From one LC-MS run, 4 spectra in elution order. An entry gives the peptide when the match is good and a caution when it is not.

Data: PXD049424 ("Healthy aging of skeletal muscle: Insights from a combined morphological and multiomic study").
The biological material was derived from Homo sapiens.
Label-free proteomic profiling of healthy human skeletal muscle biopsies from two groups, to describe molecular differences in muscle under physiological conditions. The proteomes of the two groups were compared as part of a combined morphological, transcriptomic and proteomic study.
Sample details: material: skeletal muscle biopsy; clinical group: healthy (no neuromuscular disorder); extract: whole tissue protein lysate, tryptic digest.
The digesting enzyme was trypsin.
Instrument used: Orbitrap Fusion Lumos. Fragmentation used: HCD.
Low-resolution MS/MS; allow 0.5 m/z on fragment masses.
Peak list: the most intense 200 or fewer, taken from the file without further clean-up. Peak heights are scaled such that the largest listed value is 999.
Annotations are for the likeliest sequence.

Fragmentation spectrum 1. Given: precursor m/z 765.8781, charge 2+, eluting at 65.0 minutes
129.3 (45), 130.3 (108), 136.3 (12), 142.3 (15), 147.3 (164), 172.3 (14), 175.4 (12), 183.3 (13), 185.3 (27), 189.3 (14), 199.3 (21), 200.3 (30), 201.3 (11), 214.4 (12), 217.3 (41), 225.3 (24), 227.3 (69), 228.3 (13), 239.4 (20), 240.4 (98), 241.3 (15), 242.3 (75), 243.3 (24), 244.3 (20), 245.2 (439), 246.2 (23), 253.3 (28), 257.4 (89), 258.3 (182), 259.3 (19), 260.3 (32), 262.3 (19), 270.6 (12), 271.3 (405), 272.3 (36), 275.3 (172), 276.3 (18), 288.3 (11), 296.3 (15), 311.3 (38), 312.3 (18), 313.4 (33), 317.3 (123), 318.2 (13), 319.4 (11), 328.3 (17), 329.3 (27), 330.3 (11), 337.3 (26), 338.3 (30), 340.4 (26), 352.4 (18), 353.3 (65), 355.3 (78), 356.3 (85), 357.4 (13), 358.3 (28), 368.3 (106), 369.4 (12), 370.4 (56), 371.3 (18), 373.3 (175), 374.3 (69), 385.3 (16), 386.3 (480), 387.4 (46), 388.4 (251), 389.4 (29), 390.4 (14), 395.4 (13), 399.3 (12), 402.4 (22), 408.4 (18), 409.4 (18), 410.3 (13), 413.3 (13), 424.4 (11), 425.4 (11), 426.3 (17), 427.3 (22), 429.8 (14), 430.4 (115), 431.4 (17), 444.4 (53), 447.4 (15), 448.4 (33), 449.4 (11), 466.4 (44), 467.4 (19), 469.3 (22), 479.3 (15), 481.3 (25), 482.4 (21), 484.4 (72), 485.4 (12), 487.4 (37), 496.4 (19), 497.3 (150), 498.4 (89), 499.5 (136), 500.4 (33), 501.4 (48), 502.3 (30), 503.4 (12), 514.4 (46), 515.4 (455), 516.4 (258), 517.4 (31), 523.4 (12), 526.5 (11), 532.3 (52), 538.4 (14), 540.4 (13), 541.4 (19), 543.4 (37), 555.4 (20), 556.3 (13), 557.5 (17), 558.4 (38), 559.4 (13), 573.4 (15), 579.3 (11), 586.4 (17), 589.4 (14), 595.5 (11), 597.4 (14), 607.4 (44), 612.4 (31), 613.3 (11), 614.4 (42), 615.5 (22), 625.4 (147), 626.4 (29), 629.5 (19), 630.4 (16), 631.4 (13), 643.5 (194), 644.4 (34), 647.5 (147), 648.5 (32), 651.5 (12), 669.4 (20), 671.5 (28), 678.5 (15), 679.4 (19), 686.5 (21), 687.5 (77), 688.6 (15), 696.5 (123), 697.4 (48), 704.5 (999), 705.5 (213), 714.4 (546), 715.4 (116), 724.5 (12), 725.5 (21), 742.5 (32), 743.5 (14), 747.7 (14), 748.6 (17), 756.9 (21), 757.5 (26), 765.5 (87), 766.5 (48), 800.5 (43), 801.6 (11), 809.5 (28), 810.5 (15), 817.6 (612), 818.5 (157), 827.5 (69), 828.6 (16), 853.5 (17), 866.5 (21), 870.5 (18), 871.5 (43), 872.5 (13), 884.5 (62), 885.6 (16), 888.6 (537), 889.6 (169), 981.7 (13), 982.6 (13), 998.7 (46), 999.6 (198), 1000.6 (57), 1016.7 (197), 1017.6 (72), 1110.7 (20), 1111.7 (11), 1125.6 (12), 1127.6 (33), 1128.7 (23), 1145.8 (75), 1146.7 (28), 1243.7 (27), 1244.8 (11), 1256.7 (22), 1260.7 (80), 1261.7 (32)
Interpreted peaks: 130.3 [y1-NH3], 147.3 [y1], 253.3 [b2-H2O], 257.4 [y2-H2O], 258.3 [y2-NH3], 271.3 [b2], 275.3 [y2], 358.3 [a3], 368.3 [b3-H2O], 369.4 [b3-H2O iso1], 370.4 [y3-H2O], 371.3 [y3-H2O iso1], 386.3 [b3], 387.4 [b3 iso1], 388.4 [y3], 389.4 [y3 iso1], 487.4 [a4], 497.3 [b4-H2O], 499.5 [y4-NH3], 500.4 [y4-NH3 iso1], 515.4 [b4], 516.4 [y4], 517.4 [y4 iso1], 625.4 [b5-H2O], 643.5 [b5], 644.4 [b5 iso1], 647.5 [y5], 648.5 [y5 iso1], 687.5 [y6-NH3], 688.6 [y6-NH3 iso1], 696.5 [b6-H2O], 704.5 [y6], 705.5 [y6 iso1], 714.4 [b6], 715.4 [b6 iso1], 809.5 [b7-H2O], 817.6 [y7], 818.5 [y7 iso1], 827.5 [b7], 828.6 [b7 iso1], 866.5 [b8-H2O], 884.5 [b8], 885.6 [b8 iso1], 888.6 [y8], 889.6 [y8 iso1], 999.6 [y9-NH3], 1000.6 [y9-NH3 iso1], 1016.7 [y9], 1017.6 [y9 iso1], 1127.6 [y10-H2O], 1145.8 [y10], 1146.7 [y10 iso1], 1243.7 [y11-NH3], 1244.8 [y11-NH3 iso1], 1256.7 [b11], 1260.7 [y11], 1261.7 [y11 iso1]
Candidate: [Formyl]-IEDEQALGMQLQK
Confidence: 85%
Could also be: n/a
Mods: formylation on the N-terminus
Chemical formula: C64H107N17O24S
Share of listed intensity explained: 66%
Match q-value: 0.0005

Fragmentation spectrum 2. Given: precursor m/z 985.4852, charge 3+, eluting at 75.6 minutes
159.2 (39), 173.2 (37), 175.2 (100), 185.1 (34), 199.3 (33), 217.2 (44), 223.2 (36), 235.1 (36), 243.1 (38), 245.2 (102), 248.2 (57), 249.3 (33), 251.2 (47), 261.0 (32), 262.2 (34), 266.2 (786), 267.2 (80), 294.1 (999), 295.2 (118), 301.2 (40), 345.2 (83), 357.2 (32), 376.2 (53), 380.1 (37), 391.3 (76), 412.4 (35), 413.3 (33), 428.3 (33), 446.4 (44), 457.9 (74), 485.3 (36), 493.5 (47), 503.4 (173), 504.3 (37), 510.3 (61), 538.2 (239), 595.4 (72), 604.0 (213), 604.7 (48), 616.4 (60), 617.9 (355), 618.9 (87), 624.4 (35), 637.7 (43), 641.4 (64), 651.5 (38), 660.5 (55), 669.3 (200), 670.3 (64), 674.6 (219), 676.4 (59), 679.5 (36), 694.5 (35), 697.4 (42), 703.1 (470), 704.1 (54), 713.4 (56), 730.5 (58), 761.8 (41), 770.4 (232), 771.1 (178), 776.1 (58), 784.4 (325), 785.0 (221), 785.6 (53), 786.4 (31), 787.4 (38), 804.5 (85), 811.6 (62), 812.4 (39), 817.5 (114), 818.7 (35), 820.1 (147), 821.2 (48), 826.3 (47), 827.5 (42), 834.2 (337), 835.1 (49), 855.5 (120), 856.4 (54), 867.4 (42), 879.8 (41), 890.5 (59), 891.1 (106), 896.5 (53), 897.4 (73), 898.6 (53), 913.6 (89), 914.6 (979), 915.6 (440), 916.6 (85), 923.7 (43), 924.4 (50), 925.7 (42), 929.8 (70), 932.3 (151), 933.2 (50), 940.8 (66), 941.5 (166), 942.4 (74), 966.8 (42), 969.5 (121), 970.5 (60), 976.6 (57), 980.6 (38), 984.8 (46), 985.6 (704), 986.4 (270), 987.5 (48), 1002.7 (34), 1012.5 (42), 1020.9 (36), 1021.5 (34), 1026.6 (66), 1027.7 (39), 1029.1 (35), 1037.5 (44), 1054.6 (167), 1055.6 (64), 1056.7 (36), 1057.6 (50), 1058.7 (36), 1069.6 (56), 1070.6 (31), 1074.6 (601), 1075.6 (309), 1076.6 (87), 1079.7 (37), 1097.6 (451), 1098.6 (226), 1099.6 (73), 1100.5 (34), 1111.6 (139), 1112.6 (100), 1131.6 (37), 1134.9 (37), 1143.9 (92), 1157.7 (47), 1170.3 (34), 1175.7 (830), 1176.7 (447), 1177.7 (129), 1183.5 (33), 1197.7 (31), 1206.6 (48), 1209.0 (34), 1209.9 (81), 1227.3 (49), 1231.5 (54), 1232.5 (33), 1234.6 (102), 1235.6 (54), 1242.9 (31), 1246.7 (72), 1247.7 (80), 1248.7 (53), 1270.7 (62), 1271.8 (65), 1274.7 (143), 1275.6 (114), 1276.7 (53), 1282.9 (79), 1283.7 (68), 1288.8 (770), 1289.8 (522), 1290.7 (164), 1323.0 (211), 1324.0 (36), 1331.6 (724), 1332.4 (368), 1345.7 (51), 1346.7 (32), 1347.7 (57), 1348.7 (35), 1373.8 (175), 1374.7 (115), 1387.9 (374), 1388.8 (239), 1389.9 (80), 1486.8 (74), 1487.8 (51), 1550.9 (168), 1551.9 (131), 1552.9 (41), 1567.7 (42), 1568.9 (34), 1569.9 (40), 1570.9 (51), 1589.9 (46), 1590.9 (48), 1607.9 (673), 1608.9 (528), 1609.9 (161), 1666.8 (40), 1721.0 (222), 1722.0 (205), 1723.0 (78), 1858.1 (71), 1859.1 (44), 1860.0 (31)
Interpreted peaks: 159.2 [W immonium], 175.2 [y1], 266.2 [a3], 294.1 [b3], 345.2 [y3], 391.3 [b4], 446.4 [y4], 503.4 [y5], 504.3 [y5 iso1], 538.2 [b5], 616.4 [y6], 617.9 [b10++], 669.3 [b6], 670.3 [b6 iso1], 674.6 [b11++], 703.1 [b12++], 730.5 [y7], 784.4 [b13++], 804.5 [y15++], 817.5 [y8], 834.2 [b14++], 855.5 [b7], 856.4 [b7 iso1], 914.6 [y9], 915.6 [y9 iso1], 969.5 [b8], 970.5 [b8 iso1], 1057.6 [y10-NH3], 1058.7 [y10-NH3 iso1], 1074.6 [y10], 1075.6 [y10 iso1], 1097.6 [b9], 1098.6 [b9 iso1], 1143.9 [y20++], 1157.7 [y11-H2O], 1175.7 [y11], 1176.7 [y11 iso1], 1234.6 [b10], 1235.6 [b10 iso1], 1270.7 [y12-H2O], 1271.8 [y12-NH3], 1288.8 [y12], 1289.8 [y12 iso1], 1331.6 [y23++], 1347.7 [b11], 1348.7 [b11 iso1], 1387.9 [y13], 1388.8 [y13 iso1], 1550.9 [y14], 1551.9 [y14 iso1], 1567.7 [b13], 1568.9 [b13 iso1], 1607.9 [y15], 1608.9 [y15 iso1], 1666.8 [b14], 1721.0 [y16], 1722.0 [y16 iso1], 1858.1 [y17], 1859.1 [y17 iso1]
Candidate: [Formyl]-AGHPFMWNQHLGYVLTC[Carbamidomethyl]PSNLGTGLR
Confidence: 65%
Could also be: n/a

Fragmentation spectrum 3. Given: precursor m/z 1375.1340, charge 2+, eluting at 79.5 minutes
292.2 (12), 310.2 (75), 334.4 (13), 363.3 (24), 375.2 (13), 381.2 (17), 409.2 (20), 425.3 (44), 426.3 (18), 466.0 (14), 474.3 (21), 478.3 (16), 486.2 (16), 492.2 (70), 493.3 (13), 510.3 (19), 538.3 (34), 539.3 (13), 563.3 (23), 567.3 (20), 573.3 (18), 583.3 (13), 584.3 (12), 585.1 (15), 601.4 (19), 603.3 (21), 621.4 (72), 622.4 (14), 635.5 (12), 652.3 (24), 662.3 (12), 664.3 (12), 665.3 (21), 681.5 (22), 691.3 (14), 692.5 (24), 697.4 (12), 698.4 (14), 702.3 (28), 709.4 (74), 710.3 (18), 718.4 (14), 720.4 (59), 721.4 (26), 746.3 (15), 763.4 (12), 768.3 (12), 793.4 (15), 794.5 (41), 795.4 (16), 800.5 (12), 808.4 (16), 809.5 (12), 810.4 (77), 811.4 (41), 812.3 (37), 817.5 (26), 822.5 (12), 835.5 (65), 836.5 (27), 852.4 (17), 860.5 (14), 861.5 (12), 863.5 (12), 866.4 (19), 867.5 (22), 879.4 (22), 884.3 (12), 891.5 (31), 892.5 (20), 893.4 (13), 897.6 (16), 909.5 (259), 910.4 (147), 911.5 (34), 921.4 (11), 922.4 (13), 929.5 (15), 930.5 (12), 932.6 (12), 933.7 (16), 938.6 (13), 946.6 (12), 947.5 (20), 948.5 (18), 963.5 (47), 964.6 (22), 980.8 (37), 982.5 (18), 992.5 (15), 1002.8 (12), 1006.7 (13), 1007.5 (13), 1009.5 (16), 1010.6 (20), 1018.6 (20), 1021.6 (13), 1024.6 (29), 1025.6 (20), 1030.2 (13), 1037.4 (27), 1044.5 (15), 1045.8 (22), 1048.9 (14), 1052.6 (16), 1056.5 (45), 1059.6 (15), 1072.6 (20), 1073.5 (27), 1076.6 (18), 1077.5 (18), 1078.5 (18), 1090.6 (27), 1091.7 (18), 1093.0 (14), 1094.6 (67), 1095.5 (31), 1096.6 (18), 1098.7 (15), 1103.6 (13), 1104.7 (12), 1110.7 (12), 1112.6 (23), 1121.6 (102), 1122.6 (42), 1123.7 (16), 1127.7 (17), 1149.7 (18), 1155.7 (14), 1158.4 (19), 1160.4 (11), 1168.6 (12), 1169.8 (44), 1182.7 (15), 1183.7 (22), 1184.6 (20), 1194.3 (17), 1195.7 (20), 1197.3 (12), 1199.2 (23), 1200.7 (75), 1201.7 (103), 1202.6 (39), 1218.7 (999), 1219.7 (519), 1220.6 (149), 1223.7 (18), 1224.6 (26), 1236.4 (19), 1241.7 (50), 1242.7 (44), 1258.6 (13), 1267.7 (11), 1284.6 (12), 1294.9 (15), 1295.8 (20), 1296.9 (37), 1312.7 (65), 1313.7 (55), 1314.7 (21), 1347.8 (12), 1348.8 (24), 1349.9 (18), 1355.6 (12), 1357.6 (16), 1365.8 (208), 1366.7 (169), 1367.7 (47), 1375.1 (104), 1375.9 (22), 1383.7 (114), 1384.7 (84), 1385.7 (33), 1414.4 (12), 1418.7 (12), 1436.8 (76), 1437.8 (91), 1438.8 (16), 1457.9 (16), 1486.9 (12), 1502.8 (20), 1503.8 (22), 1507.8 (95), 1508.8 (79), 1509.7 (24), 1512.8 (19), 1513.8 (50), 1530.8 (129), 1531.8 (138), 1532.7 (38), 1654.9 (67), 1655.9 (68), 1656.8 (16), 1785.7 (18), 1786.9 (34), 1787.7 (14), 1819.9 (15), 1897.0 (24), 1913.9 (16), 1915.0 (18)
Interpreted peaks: 310.2 [y2], 363.3 [b3], 425.3 [y3], 474.3 [b4-H2O], 492.2 [b4], 493.3 [b4 iso1], 538.3 [y4], 539.3 [y4 iso1], 603.3 [b5-H2O], 621.4 [b5], 622.4 [b5 iso1], 652.3 [y5], 702.3 [b6-H2O], 709.4 [y6], 710.3 [y6 iso1], 720.4 [b6], 721.4 [b6 iso1], 810.4 [y7], 811.4 [y7 iso1], 817.5 [b7-H2O], 835.5 [b7], 836.5 [b7 iso1], 891.5 [y8-H2O], 909.5 [y8], 910.4 [y8 iso1], 1024.6 [y9], 1025.6 [y9 iso1], 1095.5 [b9], 1096.6 [b9 iso1], 1121.6 [y10], 1122.6 [y10 iso1], 1200.7 [y11-H2O], 1201.7 [y11-NH3], 1202.6 [y11-NH3 iso1], 1218.7 [y11], 1219.7 [y11 iso1], 1224.6 [b10-H2O], 1365.8 [y12], 1384.7 [b12], 1385.7 [b12 iso1], 1436.8 [y13], 1507.8 [y14], 1508.8 [y14 iso1], 1513.8 [b13-H2O], 1531.8 [b13], 1532.7 [b13 iso1], 1654.9 [y15], 1655.9 [y15 iso1], 1897.0 [y17-H2O]
Candidate: FSKEEVDQ[Deamidated]MFAAFPPDVTGNLDYK
Confidence: 80%
Could also be: FSKEEVDQMFAAFPPDVTGNLDYK isolated at M+1 [10%]
A deamidated peptide is hard to tell from a heavier isotope of the unmodified one.

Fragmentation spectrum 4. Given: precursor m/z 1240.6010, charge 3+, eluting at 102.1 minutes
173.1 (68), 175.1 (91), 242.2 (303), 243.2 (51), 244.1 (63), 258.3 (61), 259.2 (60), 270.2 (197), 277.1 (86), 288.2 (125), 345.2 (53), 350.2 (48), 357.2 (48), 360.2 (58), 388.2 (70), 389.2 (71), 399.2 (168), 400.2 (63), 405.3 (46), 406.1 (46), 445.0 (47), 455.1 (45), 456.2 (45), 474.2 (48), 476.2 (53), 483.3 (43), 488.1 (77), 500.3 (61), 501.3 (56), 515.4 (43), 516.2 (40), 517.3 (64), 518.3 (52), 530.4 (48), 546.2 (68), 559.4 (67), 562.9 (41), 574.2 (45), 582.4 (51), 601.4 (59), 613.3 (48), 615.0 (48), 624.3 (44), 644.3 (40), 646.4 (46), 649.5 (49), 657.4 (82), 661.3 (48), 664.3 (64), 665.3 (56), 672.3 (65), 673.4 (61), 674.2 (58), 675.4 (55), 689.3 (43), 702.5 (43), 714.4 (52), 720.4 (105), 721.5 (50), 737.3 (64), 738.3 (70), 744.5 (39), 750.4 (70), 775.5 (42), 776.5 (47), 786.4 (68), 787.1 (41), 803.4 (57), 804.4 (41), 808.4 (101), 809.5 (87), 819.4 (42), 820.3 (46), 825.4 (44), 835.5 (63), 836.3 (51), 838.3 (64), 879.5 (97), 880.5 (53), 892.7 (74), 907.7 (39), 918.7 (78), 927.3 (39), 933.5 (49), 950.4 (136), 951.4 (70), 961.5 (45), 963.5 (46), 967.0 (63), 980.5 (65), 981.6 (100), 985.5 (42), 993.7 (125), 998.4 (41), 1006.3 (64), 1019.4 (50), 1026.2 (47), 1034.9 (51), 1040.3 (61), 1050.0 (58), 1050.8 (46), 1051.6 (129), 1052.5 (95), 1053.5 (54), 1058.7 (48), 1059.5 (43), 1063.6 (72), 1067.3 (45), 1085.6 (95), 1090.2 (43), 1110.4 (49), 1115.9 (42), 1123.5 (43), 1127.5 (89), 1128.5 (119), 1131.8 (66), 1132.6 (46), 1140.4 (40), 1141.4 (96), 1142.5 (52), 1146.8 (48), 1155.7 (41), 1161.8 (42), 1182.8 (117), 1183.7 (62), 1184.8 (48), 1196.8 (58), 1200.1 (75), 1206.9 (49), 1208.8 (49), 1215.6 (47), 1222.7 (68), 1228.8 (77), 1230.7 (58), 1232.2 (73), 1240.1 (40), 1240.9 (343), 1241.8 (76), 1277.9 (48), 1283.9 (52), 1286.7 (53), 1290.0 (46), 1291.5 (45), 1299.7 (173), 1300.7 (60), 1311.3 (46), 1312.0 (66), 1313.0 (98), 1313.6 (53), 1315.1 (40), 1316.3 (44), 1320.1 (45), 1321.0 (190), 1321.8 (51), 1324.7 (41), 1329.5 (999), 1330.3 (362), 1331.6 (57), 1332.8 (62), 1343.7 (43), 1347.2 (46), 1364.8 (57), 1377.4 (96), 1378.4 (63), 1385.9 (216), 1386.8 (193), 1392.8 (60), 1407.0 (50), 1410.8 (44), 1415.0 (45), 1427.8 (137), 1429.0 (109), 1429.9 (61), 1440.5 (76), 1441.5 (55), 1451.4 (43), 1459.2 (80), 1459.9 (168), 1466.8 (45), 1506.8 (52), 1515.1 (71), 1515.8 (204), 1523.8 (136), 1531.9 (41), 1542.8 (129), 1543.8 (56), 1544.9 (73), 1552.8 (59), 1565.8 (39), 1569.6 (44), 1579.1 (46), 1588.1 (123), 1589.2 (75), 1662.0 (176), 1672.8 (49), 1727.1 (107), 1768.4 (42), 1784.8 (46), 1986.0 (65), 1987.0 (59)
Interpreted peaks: 175.1 [y1], 242.2 [a2], 270.2 [b2], 288.2 [y2], 345.2 [y3], 399.2 [b3], 400.2 [b3 iso1], 474.2 [y4], 546.2 [b4], 657.4 [b5-H2O], 720.4 [y6], 721.5 [y6 iso1], 803.4 [b6], 835.5 [y7], 950.4 [b7], 951.4 [b7 iso1], 993.7 [y17++], 1063.6 [b8], 1085.6 [y19++], 1127.5 [y9], 1182.8 [b30+++ or y30-H2O+++], 1299.7 [y11], 1300.7 [y11 iso1], 1329.5 [y23++], 1385.9 [y24++], 1427.8 [y12], 1429.0 [y12 iso1], 1542.8 [y13], 1543.8 [y13 iso1], 1588.1 [y27++], 1784.8 [y15], 1986.0 [y17], 1987.0 [y17 iso1]
Candidate: K[Formyl]IEFEQFLPMMQAISNNKDQATYEDFVEGLR
Confidence: 85%
Could also be: n/a
Mods: formylation on K1
Chemical formula: C165H251N41O53S2
Share of listed intensity explained: 29%